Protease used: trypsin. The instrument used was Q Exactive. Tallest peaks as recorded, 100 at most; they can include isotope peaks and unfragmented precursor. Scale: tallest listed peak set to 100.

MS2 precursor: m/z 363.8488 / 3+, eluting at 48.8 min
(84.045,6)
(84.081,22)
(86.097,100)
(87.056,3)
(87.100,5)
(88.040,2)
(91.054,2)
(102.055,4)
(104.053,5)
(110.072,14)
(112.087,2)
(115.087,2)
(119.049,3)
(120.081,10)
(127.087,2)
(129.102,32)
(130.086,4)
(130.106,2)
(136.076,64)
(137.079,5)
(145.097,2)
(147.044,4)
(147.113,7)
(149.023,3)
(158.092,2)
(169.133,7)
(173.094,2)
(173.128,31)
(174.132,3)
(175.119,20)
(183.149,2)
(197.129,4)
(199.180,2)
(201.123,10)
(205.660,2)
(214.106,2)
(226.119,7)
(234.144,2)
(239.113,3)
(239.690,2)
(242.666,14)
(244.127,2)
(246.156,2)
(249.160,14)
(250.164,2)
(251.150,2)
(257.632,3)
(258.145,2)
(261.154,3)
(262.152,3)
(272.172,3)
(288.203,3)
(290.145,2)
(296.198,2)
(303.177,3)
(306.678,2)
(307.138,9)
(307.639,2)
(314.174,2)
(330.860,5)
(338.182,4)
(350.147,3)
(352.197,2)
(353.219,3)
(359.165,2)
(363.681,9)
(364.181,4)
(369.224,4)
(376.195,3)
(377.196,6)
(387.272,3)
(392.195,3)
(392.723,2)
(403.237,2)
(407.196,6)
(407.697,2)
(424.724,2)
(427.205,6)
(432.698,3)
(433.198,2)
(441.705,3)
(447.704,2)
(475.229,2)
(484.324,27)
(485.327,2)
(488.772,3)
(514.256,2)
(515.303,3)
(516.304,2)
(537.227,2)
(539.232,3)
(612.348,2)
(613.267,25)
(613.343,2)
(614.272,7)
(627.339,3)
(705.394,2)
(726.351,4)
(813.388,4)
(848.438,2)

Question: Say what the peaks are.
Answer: 175.119 = y1+ +R, 290.145 = y2+ +D, 427.205 = y3+ +H, 214.106 = y3++, 613.267 = y5+ +GE, 307.138 = y5++, 726.351 = y6+ +L, 813.388 = y7+ +S, 407.196 = y7++, 158.092 = y1-NH3+, 249.160 = a2+, 173.128 = internal LS-CO, 201.123 = internal LS, 258.145 = internal SLG, 84.045 = Imm-E-H2O, 86.097 = Imm-L/I, 88.040 = Imm-D, 102.055 = Imm-E, 110.072 = Imm-H, 112.087 = Imm-R-NH3, 136.076 = Imm-Y, 87.100 = Imm-L/I 13C, 137.079 = Imm-Y 13C, 174.132 = internal LS-CO 13C, 250.164 = a2+ 13C, 307.639 = y5++ 13C, 407.697 = y7++ 13C, 614.272 = y5+ 13C

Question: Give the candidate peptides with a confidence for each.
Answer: YLSLGEHDR
Confidence: confident

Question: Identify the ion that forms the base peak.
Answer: The signal at m/z 86.097 corresponds to Imm-L/I, namely the immonium ion of leucine or isoleucine.

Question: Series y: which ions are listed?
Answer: y1, y2, y3, y5, y6 and y7.

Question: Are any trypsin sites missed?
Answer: No missed sites.